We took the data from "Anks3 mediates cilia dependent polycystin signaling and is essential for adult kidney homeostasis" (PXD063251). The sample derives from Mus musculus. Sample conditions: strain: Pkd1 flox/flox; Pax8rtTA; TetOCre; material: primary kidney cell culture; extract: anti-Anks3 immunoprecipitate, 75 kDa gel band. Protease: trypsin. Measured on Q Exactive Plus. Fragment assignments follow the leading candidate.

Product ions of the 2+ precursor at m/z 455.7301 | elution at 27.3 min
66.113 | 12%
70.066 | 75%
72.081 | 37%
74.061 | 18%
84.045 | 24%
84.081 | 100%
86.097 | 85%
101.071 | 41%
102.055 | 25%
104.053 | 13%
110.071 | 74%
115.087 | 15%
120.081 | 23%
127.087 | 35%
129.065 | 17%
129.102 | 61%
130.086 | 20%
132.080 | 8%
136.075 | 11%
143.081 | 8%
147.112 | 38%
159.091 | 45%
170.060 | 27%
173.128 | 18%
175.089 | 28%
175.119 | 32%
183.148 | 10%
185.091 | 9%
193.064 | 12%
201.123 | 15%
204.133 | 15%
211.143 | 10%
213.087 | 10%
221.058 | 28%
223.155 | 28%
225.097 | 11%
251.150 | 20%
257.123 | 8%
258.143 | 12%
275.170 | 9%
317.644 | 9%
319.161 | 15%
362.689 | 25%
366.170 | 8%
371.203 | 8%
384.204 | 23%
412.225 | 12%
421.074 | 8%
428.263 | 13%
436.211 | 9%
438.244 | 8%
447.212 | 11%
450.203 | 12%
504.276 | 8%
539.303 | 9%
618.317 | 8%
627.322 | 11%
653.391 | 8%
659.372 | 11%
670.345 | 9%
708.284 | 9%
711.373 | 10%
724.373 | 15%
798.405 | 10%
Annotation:
147.112: y1
275.170: y2
412.225: y3
627.322: y6
724.373: y7
362.689: y7²⁺
129.102: y1-H2O
130.086: y1-NH3
258.143: y2-NH3
447.212: p-NH3²⁺
70.066: imm P
84.045: imm Q-NH3
84.081: imm K-NH3
101.071: imm Q
110.071: imm H
159.091: imm W
Possible identities:
* WPGSAHQK (probable)
Intensity explained: 42% | Cleavages seen: 5 of 7 | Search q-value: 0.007 | Organism: Mus musculus | Neutral mass: 909.446 Da